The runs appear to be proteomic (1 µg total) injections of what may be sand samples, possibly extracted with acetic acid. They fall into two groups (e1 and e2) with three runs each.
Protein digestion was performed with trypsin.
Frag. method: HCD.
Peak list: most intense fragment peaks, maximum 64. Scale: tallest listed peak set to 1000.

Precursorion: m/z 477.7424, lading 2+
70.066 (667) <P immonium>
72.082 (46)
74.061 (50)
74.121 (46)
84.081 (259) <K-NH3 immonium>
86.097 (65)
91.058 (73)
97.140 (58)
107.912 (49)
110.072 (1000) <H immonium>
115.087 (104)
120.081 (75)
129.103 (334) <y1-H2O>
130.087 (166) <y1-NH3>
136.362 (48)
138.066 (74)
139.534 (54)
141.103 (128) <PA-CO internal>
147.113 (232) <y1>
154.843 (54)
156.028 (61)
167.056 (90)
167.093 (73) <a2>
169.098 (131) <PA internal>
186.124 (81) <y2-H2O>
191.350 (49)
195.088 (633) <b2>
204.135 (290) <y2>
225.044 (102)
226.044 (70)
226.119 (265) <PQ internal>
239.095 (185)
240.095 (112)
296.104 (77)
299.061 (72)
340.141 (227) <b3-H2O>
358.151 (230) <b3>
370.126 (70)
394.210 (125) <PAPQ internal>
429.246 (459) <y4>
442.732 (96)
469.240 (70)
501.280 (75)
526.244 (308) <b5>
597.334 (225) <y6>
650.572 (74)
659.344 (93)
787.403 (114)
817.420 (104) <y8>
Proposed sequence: HGYPAPQGK
Reliability: high
Also possible: n/a
Modifications: none; Share of listed intensity explained: 73%; Cleavages seen: 6 of 8; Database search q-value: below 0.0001; Measured neutral mass: 953.470 Da